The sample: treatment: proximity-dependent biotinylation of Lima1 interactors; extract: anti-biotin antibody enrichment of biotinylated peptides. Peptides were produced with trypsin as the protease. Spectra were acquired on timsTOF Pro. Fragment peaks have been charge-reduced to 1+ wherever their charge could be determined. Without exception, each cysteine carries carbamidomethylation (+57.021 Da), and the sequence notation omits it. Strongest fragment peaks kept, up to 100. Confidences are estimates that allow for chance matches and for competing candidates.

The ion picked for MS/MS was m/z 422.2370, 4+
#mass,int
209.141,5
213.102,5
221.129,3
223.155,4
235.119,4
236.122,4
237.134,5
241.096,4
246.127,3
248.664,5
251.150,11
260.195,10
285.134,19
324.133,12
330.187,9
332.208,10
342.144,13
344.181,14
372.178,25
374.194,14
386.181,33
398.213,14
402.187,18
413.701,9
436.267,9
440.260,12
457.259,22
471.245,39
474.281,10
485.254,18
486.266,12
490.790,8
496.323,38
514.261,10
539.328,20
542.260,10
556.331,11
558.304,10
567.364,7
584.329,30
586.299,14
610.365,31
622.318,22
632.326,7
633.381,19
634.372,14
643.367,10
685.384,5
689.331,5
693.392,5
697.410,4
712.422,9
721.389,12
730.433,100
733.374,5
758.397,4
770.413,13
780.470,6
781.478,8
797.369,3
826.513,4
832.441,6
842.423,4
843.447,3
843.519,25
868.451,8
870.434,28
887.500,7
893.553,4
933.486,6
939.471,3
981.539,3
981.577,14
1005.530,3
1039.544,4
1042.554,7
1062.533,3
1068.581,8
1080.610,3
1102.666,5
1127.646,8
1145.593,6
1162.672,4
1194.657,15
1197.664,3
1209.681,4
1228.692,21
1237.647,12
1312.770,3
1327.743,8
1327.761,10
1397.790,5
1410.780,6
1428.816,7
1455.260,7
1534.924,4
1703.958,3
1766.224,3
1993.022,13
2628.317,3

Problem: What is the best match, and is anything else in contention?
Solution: WATVTFHLPHHVLK
Confidence in the match: very high

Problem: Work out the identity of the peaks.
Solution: y4++ at 248.664 | y2 at 260.195 | PHH internal at 372.178 | HHV internal at 374.194 | TFH internal at 386.181 | PHHV internal at 471.245 | y8++ at 490.790 | y4 at 496.323 | PHHVL internal at 584.329 | y5 at 633.381 | y6 at 730.433 | b13++ at 770.413 | y7 at 843.519 | y9 at 1127.646 | y10 at 1228.692 | y11 at 1327.761 | y12 at 1428.816

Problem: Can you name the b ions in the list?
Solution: b13.

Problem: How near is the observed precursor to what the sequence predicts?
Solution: From the calculated m/z, 422.2373, an error of -0.8 ppm follows.

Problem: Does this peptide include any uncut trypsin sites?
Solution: No, none.